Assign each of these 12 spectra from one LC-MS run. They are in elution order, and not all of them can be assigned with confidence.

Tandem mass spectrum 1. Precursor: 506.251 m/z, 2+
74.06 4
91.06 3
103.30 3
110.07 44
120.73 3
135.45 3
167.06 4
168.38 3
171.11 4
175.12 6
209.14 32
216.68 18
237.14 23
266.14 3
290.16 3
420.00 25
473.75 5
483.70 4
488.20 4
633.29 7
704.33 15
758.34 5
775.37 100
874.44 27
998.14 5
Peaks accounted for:
- 110.07: immonium H
- 171.11: int(VA)
- 175.12: y1
- 209.14: a2
- 237.14: b2
- 290.16: b3-H2O
- 704.33: y7
- 758.34: y8-NH3
- 775.37: y8
- 874.44: y9
Candidate: HVAAGSGQER
Probability correct: 90%
Share of listed intensity explained: 73%
Protein: Histone-lysine N-methyltransferase 2D (KMT2D, O14686)
Measured neutral mass: 1010.487 Da

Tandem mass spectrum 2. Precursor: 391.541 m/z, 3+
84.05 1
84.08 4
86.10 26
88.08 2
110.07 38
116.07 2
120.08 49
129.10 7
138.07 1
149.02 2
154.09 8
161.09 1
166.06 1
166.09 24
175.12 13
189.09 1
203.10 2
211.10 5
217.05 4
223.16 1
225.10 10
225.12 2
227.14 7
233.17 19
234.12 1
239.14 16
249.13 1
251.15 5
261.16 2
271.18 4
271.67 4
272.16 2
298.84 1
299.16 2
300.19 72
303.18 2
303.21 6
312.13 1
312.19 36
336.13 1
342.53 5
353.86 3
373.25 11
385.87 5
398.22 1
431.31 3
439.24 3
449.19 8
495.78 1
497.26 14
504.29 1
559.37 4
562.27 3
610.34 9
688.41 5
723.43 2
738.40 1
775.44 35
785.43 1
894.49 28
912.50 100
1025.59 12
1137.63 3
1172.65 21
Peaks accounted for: -
Candidate: unidentified
Measured neutral mass: 1171.601 Da

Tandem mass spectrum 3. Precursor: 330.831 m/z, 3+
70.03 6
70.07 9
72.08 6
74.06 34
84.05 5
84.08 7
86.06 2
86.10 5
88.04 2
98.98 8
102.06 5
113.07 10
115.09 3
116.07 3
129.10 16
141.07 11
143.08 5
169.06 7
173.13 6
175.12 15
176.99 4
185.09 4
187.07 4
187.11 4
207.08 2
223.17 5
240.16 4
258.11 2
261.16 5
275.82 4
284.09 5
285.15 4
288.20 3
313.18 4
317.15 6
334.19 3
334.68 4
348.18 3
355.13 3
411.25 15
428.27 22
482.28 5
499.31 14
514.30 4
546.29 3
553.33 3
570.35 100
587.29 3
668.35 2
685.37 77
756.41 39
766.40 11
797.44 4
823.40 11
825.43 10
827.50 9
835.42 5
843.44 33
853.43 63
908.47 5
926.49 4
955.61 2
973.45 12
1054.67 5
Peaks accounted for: -
Candidate: no peptide assigned
Measured neutral mass: 989.471 Da

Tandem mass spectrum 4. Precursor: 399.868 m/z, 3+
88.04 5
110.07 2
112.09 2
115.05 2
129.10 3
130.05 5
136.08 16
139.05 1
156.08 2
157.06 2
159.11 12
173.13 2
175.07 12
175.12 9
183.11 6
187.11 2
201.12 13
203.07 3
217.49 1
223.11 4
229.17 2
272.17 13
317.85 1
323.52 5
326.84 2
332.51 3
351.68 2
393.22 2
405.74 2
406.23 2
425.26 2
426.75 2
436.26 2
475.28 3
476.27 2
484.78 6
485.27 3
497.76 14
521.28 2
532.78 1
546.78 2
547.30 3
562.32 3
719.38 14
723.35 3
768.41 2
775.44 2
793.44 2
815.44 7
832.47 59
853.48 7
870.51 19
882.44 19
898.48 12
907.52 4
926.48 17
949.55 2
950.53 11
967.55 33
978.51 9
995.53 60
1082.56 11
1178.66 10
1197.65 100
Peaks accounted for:
- 88.04: a1
- 110.07: immonium H
- 112.09: immonium R-NH3
- 136.08: immonium Y
- 175.07: a2
- 203.07: b2
- 332.51: y8+++
- 425.26: y3
- 532.78: y9-H2O++
- 562.32: y4
- 775.44: y6
- 815.44: y7-NH3
- 832.47: y7
- 978.51: y8-NH3
- 995.53: y8
- 1082.56: y9
Candidate: DSYGGRHHRL
Probability correct: 95%
Share of listed intensity explained: 34%
Protein: Cleavage and polyadenylation specificity factor subunit 1 (CPSF1, Q10570)
Measured neutral mass: 1196.582 Da

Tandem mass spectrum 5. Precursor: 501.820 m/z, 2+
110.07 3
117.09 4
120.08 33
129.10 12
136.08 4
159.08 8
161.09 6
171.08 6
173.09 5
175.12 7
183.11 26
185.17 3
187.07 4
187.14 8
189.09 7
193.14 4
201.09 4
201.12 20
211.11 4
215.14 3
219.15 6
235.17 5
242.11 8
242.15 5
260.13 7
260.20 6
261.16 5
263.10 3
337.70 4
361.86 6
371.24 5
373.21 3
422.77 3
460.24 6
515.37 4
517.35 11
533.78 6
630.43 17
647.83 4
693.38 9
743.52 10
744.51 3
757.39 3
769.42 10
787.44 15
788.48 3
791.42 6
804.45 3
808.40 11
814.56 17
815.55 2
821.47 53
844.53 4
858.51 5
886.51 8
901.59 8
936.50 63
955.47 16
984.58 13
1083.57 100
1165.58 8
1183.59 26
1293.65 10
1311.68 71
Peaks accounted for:
- 129.10: y1-H2O
- 161.09: a2
- 171.08: b2-H2O
- 189.09: b2
- 242.11: b3-H2O
- 260.13: b3
- 373.21: b4
- 517.35: y4
- 630.43: y5
- 743.52: y6
- 814.56: y7
- 901.59: y8
Candidate: TSALILRTK
Probability correct: 90%
Share of listed intensity explained: 15%
Protein: Tetratricopeptide repeat protein 27 (TTC27, Q6P3X3)
Measured neutral mass: 1001.625 Da

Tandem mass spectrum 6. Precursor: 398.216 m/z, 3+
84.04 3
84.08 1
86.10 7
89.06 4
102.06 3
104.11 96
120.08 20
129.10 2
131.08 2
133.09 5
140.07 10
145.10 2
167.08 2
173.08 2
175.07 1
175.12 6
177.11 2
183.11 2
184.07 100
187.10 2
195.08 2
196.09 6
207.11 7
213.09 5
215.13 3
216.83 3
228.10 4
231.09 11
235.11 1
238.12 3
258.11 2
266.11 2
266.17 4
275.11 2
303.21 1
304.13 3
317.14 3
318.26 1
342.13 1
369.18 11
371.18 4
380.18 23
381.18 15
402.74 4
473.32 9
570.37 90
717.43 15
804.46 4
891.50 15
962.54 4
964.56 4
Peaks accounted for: -
Candidate: not identified
Measured neutral mass: 1191.626 Da

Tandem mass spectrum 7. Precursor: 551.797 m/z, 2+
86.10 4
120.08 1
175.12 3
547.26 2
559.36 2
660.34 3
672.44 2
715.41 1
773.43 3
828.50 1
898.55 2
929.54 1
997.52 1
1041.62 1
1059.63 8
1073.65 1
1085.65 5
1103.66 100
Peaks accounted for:
- 86.10: immonium L/I
- 175.12: y1
- 547.26: y5
- 660.34: y6
- 773.43: y7
Candidate: ESILINNGSR
Probability correct: 90%
Share of listed intensity explained: 11%
Protein: Transmembrane protein 120A (TMEM120A, Q9BXJ8)
Measured neutral mass: 1101.579 Da
Another precursor seems to contribute: TSSRIGLLTR/2 at m/z 552.33, with y5 559.36, y6 672.44, b7 715.41, b8 828.50, b9 929.54

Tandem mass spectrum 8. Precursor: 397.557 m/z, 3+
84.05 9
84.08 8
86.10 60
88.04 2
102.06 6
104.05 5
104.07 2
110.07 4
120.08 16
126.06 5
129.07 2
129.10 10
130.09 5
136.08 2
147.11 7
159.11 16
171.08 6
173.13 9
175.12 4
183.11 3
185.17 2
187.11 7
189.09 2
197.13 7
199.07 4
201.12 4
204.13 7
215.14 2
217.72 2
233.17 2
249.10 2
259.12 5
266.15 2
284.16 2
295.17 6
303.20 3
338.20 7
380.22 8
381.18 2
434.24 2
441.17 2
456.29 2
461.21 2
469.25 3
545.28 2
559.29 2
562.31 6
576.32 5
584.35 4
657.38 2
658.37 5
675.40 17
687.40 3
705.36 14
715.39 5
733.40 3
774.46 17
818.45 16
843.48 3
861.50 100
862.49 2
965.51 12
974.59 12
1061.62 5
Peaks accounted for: -
Candidate: no reliable match
Measured neutral mass: 1189.649 Da

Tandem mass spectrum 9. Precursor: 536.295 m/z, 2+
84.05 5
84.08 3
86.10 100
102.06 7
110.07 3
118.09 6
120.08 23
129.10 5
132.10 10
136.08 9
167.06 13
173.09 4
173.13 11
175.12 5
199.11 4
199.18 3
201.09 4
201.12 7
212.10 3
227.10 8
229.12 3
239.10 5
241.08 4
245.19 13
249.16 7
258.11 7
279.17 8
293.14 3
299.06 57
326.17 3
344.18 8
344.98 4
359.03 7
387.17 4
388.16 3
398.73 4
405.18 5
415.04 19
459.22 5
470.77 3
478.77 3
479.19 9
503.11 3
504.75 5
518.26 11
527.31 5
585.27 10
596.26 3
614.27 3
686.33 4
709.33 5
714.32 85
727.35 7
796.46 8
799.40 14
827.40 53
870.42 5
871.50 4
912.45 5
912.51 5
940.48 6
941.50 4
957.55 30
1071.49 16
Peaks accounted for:
- 84.05: immonium E-H2O
- 86.10: immonium L/I
- 102.06: immonium E
- 132.10: y1
- 245.19: y2
- 293.14: b5++
- 585.27: b5
- 714.32: b6
- 799.40: a7
- 827.40: b7
- 940.48: b8
Candidate: RENGQEILL
Probability correct: 35%
Measured neutral mass: 1070.575 Da

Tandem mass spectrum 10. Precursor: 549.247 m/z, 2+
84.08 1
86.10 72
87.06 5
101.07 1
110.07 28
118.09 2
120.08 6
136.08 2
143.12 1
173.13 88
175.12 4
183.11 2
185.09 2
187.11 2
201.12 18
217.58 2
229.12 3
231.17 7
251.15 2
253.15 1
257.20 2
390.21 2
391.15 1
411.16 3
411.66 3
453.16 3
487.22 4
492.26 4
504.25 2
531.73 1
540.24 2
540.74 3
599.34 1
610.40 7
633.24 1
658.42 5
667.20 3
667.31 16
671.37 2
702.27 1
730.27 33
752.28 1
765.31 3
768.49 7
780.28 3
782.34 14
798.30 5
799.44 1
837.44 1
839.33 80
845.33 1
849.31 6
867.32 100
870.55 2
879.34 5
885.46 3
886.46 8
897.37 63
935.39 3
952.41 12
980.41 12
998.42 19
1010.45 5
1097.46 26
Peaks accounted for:
- 86.10: immonium L/I
- 118.09: y1
- 120.08: immonium F
- 173.13: a2
- 183.11: b2-H2O
- 201.12: b2
- 229.12: int(DL)
- 231.17: y2
- 540.24: prec-H2O++
- 540.74: prec-NH3++
- 839.33: a8
- 849.31: b8-H2O
- 867.32: b8
- 897.37: y8
- 952.41: a9
- 980.41: b9
- 998.42: y9
Candidate: VTFDECGDLV
Probability correct: 40%
Measured neutral mass: 1096.479 Da

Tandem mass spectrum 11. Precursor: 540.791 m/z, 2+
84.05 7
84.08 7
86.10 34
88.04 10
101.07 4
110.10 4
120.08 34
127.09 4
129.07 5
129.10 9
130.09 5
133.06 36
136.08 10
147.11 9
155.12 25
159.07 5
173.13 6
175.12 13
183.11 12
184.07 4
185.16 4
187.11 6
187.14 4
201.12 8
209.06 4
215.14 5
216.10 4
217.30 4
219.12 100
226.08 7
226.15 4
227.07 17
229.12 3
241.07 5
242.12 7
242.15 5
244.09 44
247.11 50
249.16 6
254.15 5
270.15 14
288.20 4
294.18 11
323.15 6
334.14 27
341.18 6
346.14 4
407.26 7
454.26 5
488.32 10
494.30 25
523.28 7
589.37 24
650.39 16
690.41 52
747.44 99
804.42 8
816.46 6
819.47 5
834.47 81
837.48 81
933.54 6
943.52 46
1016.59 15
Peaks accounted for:
- 84.05: immonium Q-NH3
- 86.10: immonium L/I
- 88.04: a1
- 101.07: immonium Q
- 120.08: immonium F
- 175.12: y1
- 216.10: a2
- 226.08: b2-H2O
- 227.07: b2-NH3
- 244.09: b2
- 288.20: y2
- 488.32: y4
- 589.37: y5
- 690.41: y6
- 819.47: y7-H2O
- 837.48: y7
Candidate: DQFTTSILR
Probability correct: 90%
Share of listed intensity explained: 32%
Protein: Integrator complex subunit 3 (INTS3, Q68E01)
Measured neutral mass: 1079.567 Da

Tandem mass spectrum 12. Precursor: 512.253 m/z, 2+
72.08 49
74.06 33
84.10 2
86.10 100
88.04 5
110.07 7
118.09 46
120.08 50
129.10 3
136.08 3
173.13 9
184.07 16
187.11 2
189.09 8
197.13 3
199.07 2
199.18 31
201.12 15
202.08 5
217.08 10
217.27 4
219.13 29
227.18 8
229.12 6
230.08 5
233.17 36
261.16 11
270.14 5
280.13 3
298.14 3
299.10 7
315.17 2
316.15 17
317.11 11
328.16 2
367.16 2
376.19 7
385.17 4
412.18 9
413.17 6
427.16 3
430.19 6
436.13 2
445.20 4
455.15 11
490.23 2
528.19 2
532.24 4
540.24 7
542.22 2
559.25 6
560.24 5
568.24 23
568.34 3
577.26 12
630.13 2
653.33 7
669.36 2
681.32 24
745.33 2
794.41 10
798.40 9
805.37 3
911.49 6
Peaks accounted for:
- 72.08: immonium V
- 74.06: immonium T
- 86.10: immonium L/I
- 88.04: immonium D
- 118.09: y1
- 120.08: immonium F
- 189.09: int(DT-CO)
- 199.07: int(DT-H2O)
- 201.12: y2-H2O
- 202.08: int(NS)
- 217.08: int(DT)
- 219.13: y2
- 229.12: int(LD)
- 230.08: int(DN)
- 233.17: a2
- 261.16: b2
- 299.10: int(DNS-H2O)
- 315.17: int(NSL)
- 316.15: y3-H2O
- 317.11: int(DNS)
- 376.19: b3
- 430.19: int(LDNS)
- 490.23: b4
- 559.25: b5-H2O
- 560.24: b5-NH3
- 577.26: b5
- 745.33: y7-H2O
- 805.37: b7
Candidate: FLDNSLDTV
Probability correct: 90%
Share of listed intensity explained: 67%
Protein: Spartin (SPART, Q8N0X7)
Measured neutral mass: 1022.491 Da

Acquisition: The material is from Homo sapiens. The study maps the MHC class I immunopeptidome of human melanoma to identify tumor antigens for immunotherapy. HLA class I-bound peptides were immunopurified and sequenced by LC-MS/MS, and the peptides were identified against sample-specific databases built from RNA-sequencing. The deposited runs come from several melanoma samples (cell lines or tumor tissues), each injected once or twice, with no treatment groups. Conditions of this sample: extract: MHC class I immunoprecipitated peptides. There was no protease digestion in this experiment. Instrument for these spectra: orbitrap.